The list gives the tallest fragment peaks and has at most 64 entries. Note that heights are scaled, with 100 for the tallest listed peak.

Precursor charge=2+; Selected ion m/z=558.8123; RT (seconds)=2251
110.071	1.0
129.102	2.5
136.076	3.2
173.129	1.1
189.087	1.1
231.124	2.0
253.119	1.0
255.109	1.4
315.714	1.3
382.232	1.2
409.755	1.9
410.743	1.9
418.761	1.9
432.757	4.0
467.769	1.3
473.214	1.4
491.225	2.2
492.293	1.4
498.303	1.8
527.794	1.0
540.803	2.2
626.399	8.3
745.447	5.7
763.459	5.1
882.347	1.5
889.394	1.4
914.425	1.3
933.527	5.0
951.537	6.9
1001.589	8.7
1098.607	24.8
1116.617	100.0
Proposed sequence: DRLIKHTSF
Confidence: secure
Mods: none
Error: +1.2 ppm
Matched intensity: 76%
Backbone bonds with an ion: 6 of 8
Protein match: Dedicator of cytokinesis protein 9 (DOCK9, Q9BZ29)
Residues: 1557-1565
Precursor neutral mass: 1115.610 Da
Residues the ladder does not order: R2-I4
Explained peaks: {"253.119": "y2", "491.225": "y4", "1001.589": "y8", "498.303": "b4", "626.399": "b5", "763.459": "b6", "382.232": "b6^2", "432.757": "b7^2", "951.537": "b8", "473.214": "y4-H2O", "492.293": "y8-H2O^2", "255.109": "b2-NH3", "745.447": "b6-H2O", "933.527": "b8-H2O", "1116.617": "prec", "110.071": "imm(H)"}

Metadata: In terms of species, the sample is from Homo sapiens. Frozen tumour tissue was homogenised and lysed in CHAPS. MHC I complexes were immunoprecipitated with W6/32, eluted with acid and peptides desalted on C18 stage tips. Runs used a nanoLC Aurora 25 cm C18 column with a 106 min gradient on an Orbitrap Ascend in DDA mode. Recorded for this sample: material: primary tumor tissue (colon); clinical group: colorectal adenocarcinoma; extract: HLA class I peptides (W6/32 immunoprecipitation). Digestion enzyme: none used. The instrument in this experiment was Orbitrap Ascend.